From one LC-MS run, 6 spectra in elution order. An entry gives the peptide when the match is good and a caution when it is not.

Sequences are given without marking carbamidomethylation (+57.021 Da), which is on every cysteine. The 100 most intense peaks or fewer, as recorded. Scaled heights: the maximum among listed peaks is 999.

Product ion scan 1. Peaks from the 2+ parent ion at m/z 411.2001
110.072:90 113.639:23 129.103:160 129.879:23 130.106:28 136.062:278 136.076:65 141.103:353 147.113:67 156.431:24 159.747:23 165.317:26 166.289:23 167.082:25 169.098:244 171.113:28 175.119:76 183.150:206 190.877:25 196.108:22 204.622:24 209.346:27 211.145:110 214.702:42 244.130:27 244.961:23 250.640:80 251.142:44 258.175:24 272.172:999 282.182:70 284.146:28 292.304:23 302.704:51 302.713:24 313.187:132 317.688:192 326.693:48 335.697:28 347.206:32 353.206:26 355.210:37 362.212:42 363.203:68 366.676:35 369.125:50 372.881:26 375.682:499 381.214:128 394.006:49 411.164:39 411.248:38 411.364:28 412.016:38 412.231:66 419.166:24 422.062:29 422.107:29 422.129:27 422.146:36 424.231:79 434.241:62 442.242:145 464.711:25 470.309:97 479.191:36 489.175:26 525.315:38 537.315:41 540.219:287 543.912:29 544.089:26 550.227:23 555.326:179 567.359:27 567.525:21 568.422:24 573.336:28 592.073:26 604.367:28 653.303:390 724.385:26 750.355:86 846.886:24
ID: APLST[Phospho]PR (confidence 0.80) / APLS[Phospho]TPR (confidence 0.20)
The fragments leave the site open.
Annotation, assuming the first:
- 175.119: y1
- 272.172: y2
- 540.219: y4
- 653.303: y5
- 750.355: y6
- 375.682: y6^2
- 169.098: b2
- 282.182: b3
- 550.227: b5
- 355.210: y3-H3PO4
- 442.242: y4-H3PO4
- 555.326: y5-H3PO4
- 326.693: y6-H3PO4^2
- 366.676: y6-H2O^2
- 141.103: a2
- 362.212: precursor-H3PO4^2
- 183.150: int PL-CO
- 211.145: int PL
- 479.191: int PLST[Phospho]

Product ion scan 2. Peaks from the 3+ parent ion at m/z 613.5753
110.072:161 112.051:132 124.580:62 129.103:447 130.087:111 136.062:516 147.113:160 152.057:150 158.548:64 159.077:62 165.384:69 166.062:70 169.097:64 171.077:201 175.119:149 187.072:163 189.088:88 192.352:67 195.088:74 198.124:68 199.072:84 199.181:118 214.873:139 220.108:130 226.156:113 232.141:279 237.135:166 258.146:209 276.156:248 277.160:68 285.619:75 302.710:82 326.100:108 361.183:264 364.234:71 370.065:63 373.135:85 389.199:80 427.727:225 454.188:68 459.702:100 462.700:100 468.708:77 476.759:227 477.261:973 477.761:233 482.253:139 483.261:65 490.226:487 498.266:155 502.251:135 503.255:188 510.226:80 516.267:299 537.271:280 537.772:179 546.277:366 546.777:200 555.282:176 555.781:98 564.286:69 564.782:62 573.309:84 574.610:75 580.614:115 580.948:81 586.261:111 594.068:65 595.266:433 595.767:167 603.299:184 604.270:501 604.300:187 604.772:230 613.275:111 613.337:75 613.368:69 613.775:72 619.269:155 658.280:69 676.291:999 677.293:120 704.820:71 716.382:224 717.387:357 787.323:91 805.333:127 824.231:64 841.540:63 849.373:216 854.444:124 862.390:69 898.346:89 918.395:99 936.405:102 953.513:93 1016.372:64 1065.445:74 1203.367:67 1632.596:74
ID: LIHGEDS[Phospho]DSEGEEEGR (confidence 0.85) / LIHGEDSDS[Phospho]EGEEEGR (confidence 0.10)
The fragments leave the site open.
Annotation, assuming the first:
- 175.119: y1
- 232.141: y2
- 361.183: y3
- 490.226: y4
- 619.269: y5
- 676.291: y6
- 805.333: y7
- 364.234: b3
- 658.280: y6-H2O
- 787.323: y7-H2O
- 849.373: b8-H3PO4
- 936.405: b9-H3PO4
- 1016.372: b9-H2O
- 468.708: b9-H3PO4^2
- 1065.445: b10-H3PO4
- 199.181: a2
- 370.065: int S[Phospho]DS
- 110.072: immonium H
- 677.293: y6 iso1

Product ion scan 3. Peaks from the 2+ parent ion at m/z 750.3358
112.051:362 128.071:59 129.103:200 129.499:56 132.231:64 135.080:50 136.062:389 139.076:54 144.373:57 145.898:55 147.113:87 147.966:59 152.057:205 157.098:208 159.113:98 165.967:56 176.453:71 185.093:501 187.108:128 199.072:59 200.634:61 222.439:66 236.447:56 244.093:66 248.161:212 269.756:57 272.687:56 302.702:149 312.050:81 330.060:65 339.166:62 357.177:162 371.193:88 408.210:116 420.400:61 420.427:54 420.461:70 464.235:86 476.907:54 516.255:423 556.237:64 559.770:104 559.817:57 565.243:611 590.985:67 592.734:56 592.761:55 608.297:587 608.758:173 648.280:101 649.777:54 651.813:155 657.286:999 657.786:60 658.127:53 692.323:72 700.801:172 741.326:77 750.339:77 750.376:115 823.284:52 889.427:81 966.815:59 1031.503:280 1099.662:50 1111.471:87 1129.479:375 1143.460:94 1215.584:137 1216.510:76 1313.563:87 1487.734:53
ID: VSPSPSQES[Phospho]LSSSK (confidence 0.65) / VSPSPS[Phospho]QESLSSSK (confidence 0.10)
The fragments leave the site open.
Annotation, assuming the first:
- 147.113: y1
- 408.210: y4
- 1129.479: y10
- 565.243: y10^2
- 1216.510: y11
- 608.758: y11^2
- 1313.563: y12
- 657.286: y12^2
- 700.801: y13^2
- 187.108: b2
- 371.193: b4
- 129.103: y1-H2O
- 1031.503: y10-H3PO4
- 1111.471: y10-H2O
- 516.255: y10-H3PO4^2
- 556.237: y10-H2O^2
- 559.770: y11-H3PO4^2
- 1215.584: y12-H3PO4
- 608.297: y12-H3PO4^2
- 648.280: y12-H2O^2
- 651.813: y13-H3PO4^2
- 159.113: a2
- 741.326: precursor-H2O^2
- 750.339: precursor^2
- 157.098: int SP-CO
- 185.093: int SP
- 657.786: y12^2 iso1

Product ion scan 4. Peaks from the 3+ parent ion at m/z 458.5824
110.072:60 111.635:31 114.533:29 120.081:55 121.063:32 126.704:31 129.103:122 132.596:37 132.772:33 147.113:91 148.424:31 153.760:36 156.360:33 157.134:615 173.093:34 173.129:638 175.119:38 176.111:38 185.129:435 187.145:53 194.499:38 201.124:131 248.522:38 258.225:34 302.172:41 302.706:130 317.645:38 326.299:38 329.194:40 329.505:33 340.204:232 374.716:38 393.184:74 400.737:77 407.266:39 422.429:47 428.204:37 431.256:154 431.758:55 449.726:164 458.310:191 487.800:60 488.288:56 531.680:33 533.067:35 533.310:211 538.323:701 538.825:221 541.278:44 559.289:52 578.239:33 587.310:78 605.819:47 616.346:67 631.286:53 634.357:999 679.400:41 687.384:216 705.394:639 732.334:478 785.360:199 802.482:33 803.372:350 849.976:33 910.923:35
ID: TVTLLS[Phospho]PPRPGR (confidence 0.99)
Annotation:
- 175.119: y1
- 329.194: y3
- 679.400: y6
- 340.204: y6^2
- 587.310: y10^2
- 201.124: b2
- 302.172: b3
- 374.716: y7-H3PO4^2
- 431.256: y8-H3PO4^2
- 487.800: y9-H3PO4^2
- 538.323: y10-H3PO4^2
- 173.129: a2
- 431.758: y8-H3PO4^2 iso1
- 538.825: y10-H3PO4^2 iso1

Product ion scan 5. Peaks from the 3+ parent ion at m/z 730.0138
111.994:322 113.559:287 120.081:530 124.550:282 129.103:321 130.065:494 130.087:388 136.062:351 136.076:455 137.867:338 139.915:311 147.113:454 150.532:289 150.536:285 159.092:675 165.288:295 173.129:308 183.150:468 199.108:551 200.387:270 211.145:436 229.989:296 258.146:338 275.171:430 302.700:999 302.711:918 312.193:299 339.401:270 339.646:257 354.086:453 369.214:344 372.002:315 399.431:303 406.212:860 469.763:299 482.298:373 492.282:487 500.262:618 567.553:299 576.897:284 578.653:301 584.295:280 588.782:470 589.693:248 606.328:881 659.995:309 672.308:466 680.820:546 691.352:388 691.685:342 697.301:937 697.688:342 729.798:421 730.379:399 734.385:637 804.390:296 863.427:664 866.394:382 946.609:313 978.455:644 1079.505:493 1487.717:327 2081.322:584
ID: LPTAVSLYS[Phospho]PTDEQSIMQK (confidence 0.70) / LPTAVS[Phospho]LYSPTDEQSIMQK (confidence 0.20)
The fragments leave the site open.
Annotation, assuming the first:
- 147.113: y1
- 275.171: y2
- 406.212: y3
- 606.328: y5
- 734.385: y6
- 863.427: y7
- 978.455: y8
- 1079.505: y9
- 588.782: y10^2
- 211.145: b2
- 312.193: b3
- 482.298: b5
- 129.103: y1-H2O
- 130.087: y1-NH3
- 258.146: y2-NH3
- 183.150: a2
- 369.214: int PTAV
- 136.076: immonium Y

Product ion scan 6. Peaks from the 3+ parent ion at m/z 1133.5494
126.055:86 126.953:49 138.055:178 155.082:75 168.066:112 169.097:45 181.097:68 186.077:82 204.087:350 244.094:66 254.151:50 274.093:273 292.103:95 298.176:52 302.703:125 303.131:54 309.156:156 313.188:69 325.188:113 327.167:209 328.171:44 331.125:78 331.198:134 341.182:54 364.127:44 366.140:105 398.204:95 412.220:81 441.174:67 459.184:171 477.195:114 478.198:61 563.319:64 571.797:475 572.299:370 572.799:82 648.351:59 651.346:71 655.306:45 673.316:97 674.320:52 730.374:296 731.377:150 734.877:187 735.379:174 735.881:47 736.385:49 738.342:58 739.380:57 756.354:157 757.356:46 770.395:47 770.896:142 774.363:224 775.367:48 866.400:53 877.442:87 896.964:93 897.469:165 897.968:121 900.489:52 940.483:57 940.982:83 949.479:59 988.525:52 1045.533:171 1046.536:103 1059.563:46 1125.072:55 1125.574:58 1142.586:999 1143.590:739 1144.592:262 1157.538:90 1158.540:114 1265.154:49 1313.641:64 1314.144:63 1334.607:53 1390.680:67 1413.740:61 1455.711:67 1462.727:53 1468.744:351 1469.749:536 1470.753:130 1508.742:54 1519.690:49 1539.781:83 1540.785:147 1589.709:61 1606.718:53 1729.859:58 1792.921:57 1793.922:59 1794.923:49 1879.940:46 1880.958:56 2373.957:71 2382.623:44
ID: SSSSQPVTPVS[Phospho]PVWSPGVAPTQPPAFPTSNPSK (confidence 0.90)
Annotation:
- 331.198: y3
- 730.374: y7
- 877.442: y8
- 1045.533: y10
- 1142.586: y11
- 571.797: y11^2
- 1468.744: y14
- 734.877: y14^2
- 1539.781: y15
- 770.395: y15^2
- 1792.921: y18
- 896.964: y18^2
- 940.483: y19^2
- 477.195: b5
- 673.316: b7
- 774.363: b8
- 1519.690: b14
- 1606.718: b15
- 313.188: y3-H2O
- 244.094: b3-H2O
- 331.125: b4-H2O
- 459.184: b5-H2O
- 655.306: b7-H2O
- 756.354: b8-H2O
- 1508.742: b15-H3PO4
- 155.082: int PG
- 169.097: int AP
- 254.151: int PGV
- 298.176: int PVT
- 303.131: int SSQ
- 309.156: int PTQ-H2O
- 325.188: int QPV
- 327.167: int PTQ
- 341.182: int SPGV
- 364.127: int PVS[Phospho]
- 398.204: int APTQ
- 412.220: int SQPV
- 328.171: int PTQ iso1
- 478.198: b5 iso1
- 572.299: y11^2 iso1
- 572.799: y11^2 iso2
- 674.320: b7 iso1
- 731.377: y7 iso1
- 735.379: y14^2 iso1
- 735.881: y14^2 iso2
- 736.385: y14^2 iso3
- 757.356: b8-H2O iso1
- 775.367: b8 iso1
- 897.469: y18^2 iso1
- 897.968: y18^2 iso2
- 940.982: y19^2 iso1
- 1046.536: y10 iso1
- 1143.590: y11 iso1
- 1144.592: y11 iso2
- 1469.749: y14 iso1
- 1470.753: y14 iso2
- 1540.785: y15 iso1
- 1793.922: y18 iso1
- 1794.923: y18 iso2

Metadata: The analysed material came from Homo sapiens. Sample details: material: brain tissue, hippocampal formation; clinical group: Alzheimer's disease (Braak stage III-IV); extract: Fe(III)-IMAC phosphopeptide enrichment. Digest: trypsin. Instrument: Q Exactive HF, HCD.